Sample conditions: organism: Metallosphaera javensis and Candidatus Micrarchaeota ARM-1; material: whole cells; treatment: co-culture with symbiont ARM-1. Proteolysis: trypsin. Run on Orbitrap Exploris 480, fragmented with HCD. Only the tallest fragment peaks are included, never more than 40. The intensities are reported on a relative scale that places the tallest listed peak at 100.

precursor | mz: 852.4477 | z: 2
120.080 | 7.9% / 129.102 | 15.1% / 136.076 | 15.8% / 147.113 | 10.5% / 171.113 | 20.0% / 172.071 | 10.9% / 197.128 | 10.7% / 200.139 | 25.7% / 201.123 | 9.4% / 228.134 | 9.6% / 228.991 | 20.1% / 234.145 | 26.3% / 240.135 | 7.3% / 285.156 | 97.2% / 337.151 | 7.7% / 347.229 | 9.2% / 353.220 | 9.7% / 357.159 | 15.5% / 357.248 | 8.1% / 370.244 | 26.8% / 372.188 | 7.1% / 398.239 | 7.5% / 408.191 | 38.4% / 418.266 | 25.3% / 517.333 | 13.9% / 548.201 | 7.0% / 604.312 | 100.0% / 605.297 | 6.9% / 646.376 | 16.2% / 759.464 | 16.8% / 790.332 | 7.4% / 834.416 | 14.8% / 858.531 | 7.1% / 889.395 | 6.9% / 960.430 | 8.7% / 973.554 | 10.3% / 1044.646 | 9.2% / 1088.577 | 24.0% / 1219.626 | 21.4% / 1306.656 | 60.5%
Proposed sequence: IGNISMDDVIEVAISK
Conf.: near certain, 99%
PTMs: none
Molecular formula: C73H126N18O26S
Calculated monoisotopic mass: 1702.8811 Da
Precursor mass error: -0.2 ppm
Neutral mass: 1702.881 Da
Peaks accounted for: 129.102: y(1)-H2O | 147.113: y(1) | 171.113: b(2) | 172.071: int(GN) | 200.139: int(NI-CO) | 201.123: int(IS) | 228.134: int(NI) | 234.145: y(2) | 285.156: b(3) | 347.229: y(3) | 370.244: a(4) | 372.188: int(GNIS) | 398.239: b(4) | 418.266: y(4) | 517.333: y(5) | 646.376: y(6) | 759.464: y(7) | 858.531: y(8) | 973.554: y(9) | 1088.577: y(10) | 1219.626: y(11) | 1306.656: y(12)